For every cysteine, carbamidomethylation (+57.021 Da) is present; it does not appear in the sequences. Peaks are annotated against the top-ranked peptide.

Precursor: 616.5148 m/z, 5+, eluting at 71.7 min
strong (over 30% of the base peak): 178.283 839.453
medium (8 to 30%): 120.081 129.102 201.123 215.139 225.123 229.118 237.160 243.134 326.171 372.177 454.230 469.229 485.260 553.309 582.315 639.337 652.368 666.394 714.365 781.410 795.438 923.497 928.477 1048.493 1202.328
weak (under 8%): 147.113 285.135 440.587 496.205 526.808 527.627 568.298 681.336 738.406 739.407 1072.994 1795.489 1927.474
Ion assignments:
120.08  F immonium
129.10  y(1)-H2O
147.11  y(1)
215.14  a(2)
225.12  b(2)-H2O
243.13  b(2)
326.17  int. PLD
372.18  b(3)
454.23  int. PLDQ
469.23  int. EEIP
485.26  b(4)
568.30  y(4)
582.32  b(5)
639.34  y(5)
681.34  y(17)+++
714.37  y(18)+++
738.41  y(6)
839.45  y(7)
ID: IEEIPLDQVDIDKENEM(ox)LVTVAHFHK
Est. probability: 90%
Next best: none close
Mods: oxidation on M17; Chemical formula: C136H216N34O45S; Monoisotopic mass: 3077.5380 Da; Intensity explained: 44%; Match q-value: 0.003; Protein match: Ubiquitin carboxyl-terminal hydrolase 7 (USP7, Q93009); Position in protein: 972-997; Organism: Homo sapiens; Residues whose order the peaks leave open: I1-E2, L6-Q8, D10-V19, H23-H25

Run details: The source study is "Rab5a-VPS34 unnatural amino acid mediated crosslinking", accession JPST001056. Taxonomy: Homo sapiens. The study maps where GTP-bound Rab5a binds the human VPS34 lipid kinase complex II, using a Rab5a mutant carrying the crosslinking unnatural amino acid BrCO6K at position 84. Purified VPS34 alone or complex II was incubated with Rab5a-GTP-BrCO6K. The crosslinked gel band near 126 kDa from each reaction was analysed by LC-MS/MS to identify crosslinked residues. Sample conditions: material: SDS-PAGE gel band of crosslinked product (~126 kDa); treatment: crosslinking with Rab5a(Q79L)-GTP carrying BrCO6K at position 84; crosslinking partner: VPS34 complex II. Cleavage enzyme: trypsin. Note that the instrument was Orbitrap Fusion Lumos.